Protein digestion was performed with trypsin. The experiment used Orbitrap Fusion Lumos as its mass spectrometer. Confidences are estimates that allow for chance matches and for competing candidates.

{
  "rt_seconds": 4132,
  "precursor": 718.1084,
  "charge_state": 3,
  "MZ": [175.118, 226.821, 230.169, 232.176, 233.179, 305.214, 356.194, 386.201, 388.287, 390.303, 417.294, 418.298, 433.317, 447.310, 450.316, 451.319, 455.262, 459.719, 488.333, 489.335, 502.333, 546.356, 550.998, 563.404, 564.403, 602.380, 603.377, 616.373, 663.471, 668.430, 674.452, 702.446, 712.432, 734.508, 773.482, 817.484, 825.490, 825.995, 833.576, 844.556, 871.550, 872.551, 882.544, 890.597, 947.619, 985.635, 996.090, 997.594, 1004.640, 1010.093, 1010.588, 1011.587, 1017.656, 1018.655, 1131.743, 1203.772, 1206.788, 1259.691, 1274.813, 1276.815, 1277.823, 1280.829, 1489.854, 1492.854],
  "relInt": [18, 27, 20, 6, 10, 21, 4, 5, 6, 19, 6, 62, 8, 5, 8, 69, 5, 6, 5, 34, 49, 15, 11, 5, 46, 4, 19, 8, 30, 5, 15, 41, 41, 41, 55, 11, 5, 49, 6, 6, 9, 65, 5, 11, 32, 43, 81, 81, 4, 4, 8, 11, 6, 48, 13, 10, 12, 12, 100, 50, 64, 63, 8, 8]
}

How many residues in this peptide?
Number of residues: 13.

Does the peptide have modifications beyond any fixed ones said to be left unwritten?
Yes. Modification entry: a TMTpro tag on the N-terminus and a TMTpro tag on K2.

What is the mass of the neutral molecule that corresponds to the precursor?
Multiplying (m/z − 1.00728) by 3 gives a neutral mass of 2151.303 Da.

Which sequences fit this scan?
(+304.21)-RK(+304.21)PTMLVTDLTLR [99%]

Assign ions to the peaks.
y1 = 175.118 | whole tag = 305.214 | a1 = 433.317 | b2++ = 447.310 | y4 = 502.333 | b4++ = 546.356 | b5-NH3++ = 603.377 | b6++ = 668.430 | parent-NH3+++ = 712.432 | y7 = 817.484 | b9++ = 825.995 | b10++ = 882.544 | y11 = 1259.691
Probable second peptide in the scan: (+304.21)-LAGGVAVIK(+304.21), 2+, precursor 718.48. Ions: y1 = 451.319 | b2 = 489.335 | y2 = 564.403 | y3 = 663.471 | b5 = 702.446 | y4 = 734.508 | b6 = 773.482 | y5 = 833.576 | b7 = 872.551 | y6 = 890.597 | y7 = 947.619 | b8 = 985.635 | y8 = 1018.655